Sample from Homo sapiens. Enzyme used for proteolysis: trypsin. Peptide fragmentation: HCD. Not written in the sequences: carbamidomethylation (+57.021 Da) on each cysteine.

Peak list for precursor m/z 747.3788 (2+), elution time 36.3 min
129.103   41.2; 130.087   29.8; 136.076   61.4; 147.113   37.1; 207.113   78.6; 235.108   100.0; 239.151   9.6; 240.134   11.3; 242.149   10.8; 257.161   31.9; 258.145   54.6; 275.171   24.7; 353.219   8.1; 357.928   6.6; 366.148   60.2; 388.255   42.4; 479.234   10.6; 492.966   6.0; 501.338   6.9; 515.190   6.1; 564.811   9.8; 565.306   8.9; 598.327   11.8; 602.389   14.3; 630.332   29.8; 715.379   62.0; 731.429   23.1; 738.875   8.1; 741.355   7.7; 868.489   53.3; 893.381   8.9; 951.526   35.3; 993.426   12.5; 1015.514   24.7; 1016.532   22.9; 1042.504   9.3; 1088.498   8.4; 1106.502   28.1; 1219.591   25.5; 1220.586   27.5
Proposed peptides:
1. AYMLM(+15.99)HETILQK (prob. 99%)
Modifications: oxidation on M5
Molecular formula: C66H108N16O19S2
Calculated mass: 1492.7418 Da
Precursor error: +0.8 ppm
Intensity explained: 92%
Bonds covered: 10 of 11
Assigned peaks:
y1-H2O	129.103
y1-NH3	130.087
imm. Y	136.076
y1	147.113
a2	207.113
b2	235.108
internal-LQ	242.149
y2-H2O	257.161
y2-NH3	258.145
y2	275.171
b3	366.148
y3	388.255
b4	479.234
y4	501.338
internal-M(+15.99)HET	515.190
y9++	564.811
y10-CH4SO++	598.327
y5	602.389
y10++	630.332
p-CH4SO++	715.379
y6	731.429
p-NH3++	738.875
y7	868.489
y8-CH4SO	951.526
b8	993.426
y8	1015.514
b9-CH4SO	1042.504
b9-H2O	1088.498
b9	1106.502
b10	1219.591
b10 13C	1220.586